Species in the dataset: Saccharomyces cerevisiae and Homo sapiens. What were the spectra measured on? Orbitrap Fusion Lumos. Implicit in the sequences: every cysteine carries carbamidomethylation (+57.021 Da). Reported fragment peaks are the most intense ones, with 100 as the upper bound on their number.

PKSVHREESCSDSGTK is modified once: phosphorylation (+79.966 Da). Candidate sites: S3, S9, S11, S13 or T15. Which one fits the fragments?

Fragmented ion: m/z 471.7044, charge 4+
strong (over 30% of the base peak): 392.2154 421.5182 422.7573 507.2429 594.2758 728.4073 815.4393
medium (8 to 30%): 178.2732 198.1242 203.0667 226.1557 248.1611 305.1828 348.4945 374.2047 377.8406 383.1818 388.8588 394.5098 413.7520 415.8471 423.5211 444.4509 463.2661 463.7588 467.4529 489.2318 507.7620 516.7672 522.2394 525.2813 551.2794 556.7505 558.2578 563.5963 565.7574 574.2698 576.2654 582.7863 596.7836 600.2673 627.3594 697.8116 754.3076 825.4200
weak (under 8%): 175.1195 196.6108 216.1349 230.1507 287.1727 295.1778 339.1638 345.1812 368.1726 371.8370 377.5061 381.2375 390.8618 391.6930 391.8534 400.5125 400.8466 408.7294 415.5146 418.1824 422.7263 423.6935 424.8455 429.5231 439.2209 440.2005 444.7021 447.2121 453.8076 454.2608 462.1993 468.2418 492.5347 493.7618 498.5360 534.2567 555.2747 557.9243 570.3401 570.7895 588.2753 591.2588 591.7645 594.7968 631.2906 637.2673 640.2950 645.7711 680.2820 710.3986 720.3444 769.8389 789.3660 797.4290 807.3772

Ion(s) b8(3+) at 348.4945 and b8(2+) at 522.2394: match for S3, no match for S9. On the basis of b9(2+) at 565.7574, y6 at 594.2758 and y7 at 754.3076, the site that fits is S3, not S11. The observation of y4 at 392.2154, y5 at 507.2429 and y6 at 594.2758 is consistent with S3 and inconsistent with S13. The site is S3, that is, PKS(ph)VHREESCSDSGTK.

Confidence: 0.95
Assignments: 248.1611 [y2]; 305.1828 [y3]; 392.2154 [y4]; 196.6108 [y4(2+)]; 507.2429 [y5]; 594.2758 [y6]; 754.3076 [y7]; 226.1557 [b2]; 522.2394 [b8(2+)]; 348.4945 [b8(3+)]; 565.7574 [b9(2+)]; 377.5061 [b9(3+)]; 645.7711 [b10(2+)]; 230.1507 [y2-H2O]; 287.1727 [y3-H2O]; 374.2047 [y4-H2O]; 489.2318 [y5-H2O]; 576.2654 [y6-H2O]; 295.1778 [b3-H3PO4]; 408.7294 [b7-H3PO4(2+)]; 516.7672 [b9-H3PO4(2+)]; 556.7505 [b9-H2O(2+)]; 596.7836 [b10-H3PO4(2+)]; 640.2950 [b11-H3PO4(2+)]; 680.2820 [b11-H2O(2+)]; 697.8116 [b12-H3PO4(2+)]; 769.8389 [b14-H3PO4(2+)]; 447.2121 [prec-H3PO4(4+)]; 467.4529 [prec-NH3(4+)]; 203.0667 [internal-SD]; 377.8406 [b9(3+) isotope]